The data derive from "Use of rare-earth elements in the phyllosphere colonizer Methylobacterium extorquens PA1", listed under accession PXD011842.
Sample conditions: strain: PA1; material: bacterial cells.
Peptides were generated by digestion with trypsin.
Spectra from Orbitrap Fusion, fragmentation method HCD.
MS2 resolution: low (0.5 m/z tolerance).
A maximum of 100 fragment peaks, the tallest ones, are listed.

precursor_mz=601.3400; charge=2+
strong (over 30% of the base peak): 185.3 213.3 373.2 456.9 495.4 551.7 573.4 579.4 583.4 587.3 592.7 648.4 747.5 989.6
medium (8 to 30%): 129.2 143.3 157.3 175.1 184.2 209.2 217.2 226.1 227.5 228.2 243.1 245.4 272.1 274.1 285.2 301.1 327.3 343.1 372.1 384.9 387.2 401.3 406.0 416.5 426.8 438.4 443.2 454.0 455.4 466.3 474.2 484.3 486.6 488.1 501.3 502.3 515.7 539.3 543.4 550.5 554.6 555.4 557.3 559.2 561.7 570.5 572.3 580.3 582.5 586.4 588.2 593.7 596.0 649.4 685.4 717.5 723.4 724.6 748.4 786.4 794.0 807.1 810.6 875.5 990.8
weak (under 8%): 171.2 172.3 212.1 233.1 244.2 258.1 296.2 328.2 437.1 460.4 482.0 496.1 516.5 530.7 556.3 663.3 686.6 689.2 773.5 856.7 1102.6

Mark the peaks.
[(175.1, "y1"), (274.1, "y2"), (373.2, "y3"), (488.1, "y4"), (648.4, "y5"), (747.5, "y6"), (875.5, "y7"), (989.6, "y8"), (495.4, "y8++"), (1102.6, "y9"), (551.7, "y9++"), (213.3, "b2"), (327.3, "b3"), (455.4, "b4"), (554.6, "b5"), (185.3, "a2"), (438.4, "b4-NH3 or y7++"), (592.7, "parent-H2O++"), (649.4, "y5 M+1"), (748.4, "y6 M+1")]

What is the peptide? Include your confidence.
VLNKVC(cam)DVVR, 99%

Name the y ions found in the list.
y1, y2, y3, y4, y5, y6, y7, y8 and y9.

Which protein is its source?
Proline--tRNA ligase (proS, A9W1L5), residues 49 to 58.

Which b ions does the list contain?
b2, b3, b4 and b5.